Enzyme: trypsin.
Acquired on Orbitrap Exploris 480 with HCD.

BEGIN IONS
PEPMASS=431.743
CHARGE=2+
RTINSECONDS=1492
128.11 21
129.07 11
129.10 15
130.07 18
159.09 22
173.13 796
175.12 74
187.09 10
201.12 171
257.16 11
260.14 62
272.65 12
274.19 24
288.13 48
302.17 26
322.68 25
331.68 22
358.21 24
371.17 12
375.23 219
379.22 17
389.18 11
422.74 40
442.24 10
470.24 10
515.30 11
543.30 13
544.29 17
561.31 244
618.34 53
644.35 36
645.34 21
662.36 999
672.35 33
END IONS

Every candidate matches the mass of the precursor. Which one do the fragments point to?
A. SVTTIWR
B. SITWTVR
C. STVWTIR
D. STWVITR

Final answer: B, SITWTVR.

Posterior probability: 99%
Assignments: 159.09 -> W immonium, 173.13 -> a2, 175.12 -> y1, 201.12 -> b2, 257.16 -> y2-NH3, 260.14 -> int. TW-CO, 272.65 -> y4-NH3^2, 274.19 -> y2, 288.13 -> int. TW, 302.17 -> b3, 322.68 -> y5-H2O^2, 331.68 -> y5^2, 358.21 -> y3-NH3, 371.17 -> int. TWT-H2O, 375.23 -> y3, 379.22 -> y6-H2O^2, 389.18 -> int. TWT, 422.74 -> precursor-H2O^2, 470.24 -> b4-H2O, 543.30 -> y4-H2O, 544.29 -> y4-NH3, 561.31 -> y4, 644.35 -> y5-H2O, 645.34 -> y5-NH3, 662.36 -> y5